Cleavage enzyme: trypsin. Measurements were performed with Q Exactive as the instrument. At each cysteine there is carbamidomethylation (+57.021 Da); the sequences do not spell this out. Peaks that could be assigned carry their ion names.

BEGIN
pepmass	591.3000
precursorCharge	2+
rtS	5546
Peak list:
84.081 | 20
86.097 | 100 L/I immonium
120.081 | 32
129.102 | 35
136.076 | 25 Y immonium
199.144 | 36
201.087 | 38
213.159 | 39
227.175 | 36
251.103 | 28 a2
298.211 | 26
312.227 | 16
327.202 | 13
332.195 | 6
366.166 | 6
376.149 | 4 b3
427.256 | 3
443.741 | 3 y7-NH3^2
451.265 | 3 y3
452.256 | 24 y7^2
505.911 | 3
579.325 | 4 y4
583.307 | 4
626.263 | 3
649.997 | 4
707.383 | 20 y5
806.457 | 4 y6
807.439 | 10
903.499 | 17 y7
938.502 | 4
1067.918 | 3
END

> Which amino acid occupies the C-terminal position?
R, arginine.

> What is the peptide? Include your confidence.
DYPVQQYLR
Assignment confidence: very strong

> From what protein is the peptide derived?
Isobutyryl-CoA dehydrogenase, mitochondrial (acdh-9, Q95YB2), residues 369 to 377.

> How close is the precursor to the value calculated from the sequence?
The error is -1.9 ppm relative to the theoretical m/z of 591.3011.

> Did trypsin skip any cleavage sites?
There are none.